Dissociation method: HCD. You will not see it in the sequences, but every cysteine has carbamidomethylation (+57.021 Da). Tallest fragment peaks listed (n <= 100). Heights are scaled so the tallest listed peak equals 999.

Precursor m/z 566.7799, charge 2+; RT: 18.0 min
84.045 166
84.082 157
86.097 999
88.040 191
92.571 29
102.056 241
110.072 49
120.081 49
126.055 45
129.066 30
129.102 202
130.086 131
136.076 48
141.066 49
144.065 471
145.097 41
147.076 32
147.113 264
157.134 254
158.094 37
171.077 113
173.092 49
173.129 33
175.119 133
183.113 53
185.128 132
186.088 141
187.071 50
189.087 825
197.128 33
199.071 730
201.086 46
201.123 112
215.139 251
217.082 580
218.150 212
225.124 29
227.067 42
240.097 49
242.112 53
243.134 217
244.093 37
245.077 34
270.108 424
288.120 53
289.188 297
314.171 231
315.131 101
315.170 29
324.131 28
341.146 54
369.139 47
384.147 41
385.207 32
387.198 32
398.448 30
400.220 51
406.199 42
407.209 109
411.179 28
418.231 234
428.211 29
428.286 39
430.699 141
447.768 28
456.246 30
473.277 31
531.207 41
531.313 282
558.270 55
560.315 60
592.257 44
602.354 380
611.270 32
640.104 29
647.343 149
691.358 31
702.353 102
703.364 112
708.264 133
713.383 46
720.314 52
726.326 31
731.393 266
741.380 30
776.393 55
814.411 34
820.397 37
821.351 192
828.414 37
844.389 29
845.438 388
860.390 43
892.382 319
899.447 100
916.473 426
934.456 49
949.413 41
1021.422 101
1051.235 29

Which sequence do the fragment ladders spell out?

The precursor at m/z 566.7799, charge 2+, has a neutral mass of 1131.545 Da.

Stepping through the y ions from the C-terminus, beginning from water plus a proton (19.018):
y1 147.113: +128.095 = K
y2 218.150: +71.037 = A
y3 289.188: +71.038 = A
y4 418.231: +129.043 = E
y5 531.313: +113.082 = L/I
y6 602.354: +71.041 = A
y7 731.393: +129.039 = E
y8 845.438: +114.045 = N
y9 916.473: +71.035 = A
MH+ minus the last y ion: 216.08 = perhaps D + T, or E + S (order unknown)

Here is the b series, read from the N-terminus and starting from a proton (1.007):
b2 217.082: +216.075 = perhaps D + T, or E + S (order unknown)
b3 288.120: +71.038 = A
b5 531.207: +243.087 = perhaps D + Q, or E + N, or G + W (order unknown)

Result: (216.075 Da)ANEALEAAK, incomplete where a mass is shown. Read L as L or I.

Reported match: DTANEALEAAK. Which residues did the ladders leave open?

DT accounts for the 216.075 gap (calc. 216.075).
Calculated mass 1131.541 Da; observed 1131.545 Da.

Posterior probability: 99%
Fragment annotation: [(86.097, "imm. L/I"), (189.087, "a2"), (199.071, "b2-H2O"), (217.082, "b2"), (916.473, "y9"), (270.108, "b3-H2O"), (845.438, "y8"), (602.354, "y6"), (289.188, "y3"), (531.313, "y5"), (731.393, "y7"), (147.113, "y1"), (157.134, "int. AL-CO"), (215.139, "int. LE-CO"), (102.056, "imm. E"), (418.231, "y4"), (314.171, "int. EAL"), (243.134, "int. LE"), (218.150, "y2"), (129.102, "y1-H2O"), (88.040, "a1"), (84.045, "imm. E-H2O"), (84.082, "imm. K-NH3"), (186.088, "int. AN"), (185.128, "int. AL"), (130.086, "y1-NH3"), (201.123, "y2-NH3"), (315.131, "int. ANE"), (899.447, "y9-NH3"), (558.270, "precursor-NH3^2"), (288.120, "b3"), (400.220, "y4-H2O"), (173.092, "int. TA"), (713.383, "y7-H2O"), (201.086, "int. EA"), (531.207, "b5"), (145.097, "int. TA-CO"), (384.147, "b4-H2O"), (828.414, "y8-NH3"), (244.093, "int. NE"), (158.094, "int. AN-CO"), (385.207, "int. ALEA"), (225.124, "int. LE-H2O")]